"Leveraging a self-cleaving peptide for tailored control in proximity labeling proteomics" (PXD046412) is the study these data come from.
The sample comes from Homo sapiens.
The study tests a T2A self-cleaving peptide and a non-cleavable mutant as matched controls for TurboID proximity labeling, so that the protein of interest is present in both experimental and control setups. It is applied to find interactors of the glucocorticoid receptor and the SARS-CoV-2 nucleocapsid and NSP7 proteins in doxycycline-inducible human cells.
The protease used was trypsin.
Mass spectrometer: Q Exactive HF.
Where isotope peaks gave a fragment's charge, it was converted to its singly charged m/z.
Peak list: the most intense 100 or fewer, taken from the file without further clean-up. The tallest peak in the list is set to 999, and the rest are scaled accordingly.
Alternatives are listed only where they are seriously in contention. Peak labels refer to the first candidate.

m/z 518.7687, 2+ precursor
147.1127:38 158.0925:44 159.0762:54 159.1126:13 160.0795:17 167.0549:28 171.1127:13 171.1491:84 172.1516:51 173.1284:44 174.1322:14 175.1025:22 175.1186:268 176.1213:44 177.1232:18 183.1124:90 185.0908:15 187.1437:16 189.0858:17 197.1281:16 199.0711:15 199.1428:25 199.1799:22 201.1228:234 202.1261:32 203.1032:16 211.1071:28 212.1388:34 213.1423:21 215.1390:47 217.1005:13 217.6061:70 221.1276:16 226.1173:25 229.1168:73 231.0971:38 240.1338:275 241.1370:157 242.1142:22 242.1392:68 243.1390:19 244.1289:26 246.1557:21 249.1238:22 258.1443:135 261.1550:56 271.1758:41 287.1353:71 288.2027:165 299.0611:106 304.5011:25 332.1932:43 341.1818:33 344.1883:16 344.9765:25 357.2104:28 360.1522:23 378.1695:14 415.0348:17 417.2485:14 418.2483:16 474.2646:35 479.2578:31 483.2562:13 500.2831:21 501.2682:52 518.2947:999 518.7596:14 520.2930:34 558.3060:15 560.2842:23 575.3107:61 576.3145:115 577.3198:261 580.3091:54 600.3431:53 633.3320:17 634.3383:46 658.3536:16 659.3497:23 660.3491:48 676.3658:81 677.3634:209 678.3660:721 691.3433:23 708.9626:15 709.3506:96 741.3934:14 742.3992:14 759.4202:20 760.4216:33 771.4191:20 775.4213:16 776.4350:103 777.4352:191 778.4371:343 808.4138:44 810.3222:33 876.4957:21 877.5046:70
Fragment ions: 147.1127 y1 | 201.1228 a2 | 202.1261 a2 iso1 | 211.1071 b2-H2O | 229.1168 b2 | 240.1338 y4++ | 244.1289 y2-NH3 | 261.1550 y2 | 332.1932 y3 | 479.2578 y4 | 580.3091 y5 | 691.3433 y6-H2O | 709.3506 y6 | 808.4138 y7
Potential peptides:
* EVVETFANK - near certain
Mods: none
Formula: C46H73N11O16
Calculated mass: 1035.5237 Da
Cleavages seen: 7 of 8
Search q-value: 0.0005
Precursor neutral mass: 1035.523 Da
Order not shown by the fragments: E1-V2